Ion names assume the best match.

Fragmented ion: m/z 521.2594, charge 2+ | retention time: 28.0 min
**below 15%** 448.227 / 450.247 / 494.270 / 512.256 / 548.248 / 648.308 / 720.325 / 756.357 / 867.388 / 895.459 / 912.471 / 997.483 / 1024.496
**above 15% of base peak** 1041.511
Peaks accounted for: y4+ (494.27), y6+ +FD (756.36), y7+ +R (912.47), b4+ (548.25), b6+ +TA (720.33), b7+ +F (867.39), y7-NH3+ (895.46), y7-NH3++ (448.23), prec-H2O++ (512.26), prec+ (1041.51)
Sequence: ERFDTAFR
P(correct): 99%
Molecular formula: C46H68N14O14 | Calculated mass: 1040.5039 Da | Precursor mass error: +0.3 ppm | Intensity explained: 94% | Protein match: Peptidase M1 membrane alanine aminopeptidase domain-containing protein (SAMN05444388_104142, A0A1M5MDU4) | Stretches of unproven order: F3-D4, T5-A6

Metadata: In terms of species, the sample is from Flavobacterium johnsoniae. Sample details: medium: CYE medium. Protease for the digest: trypsin. Which instrument? timsTOF Pro.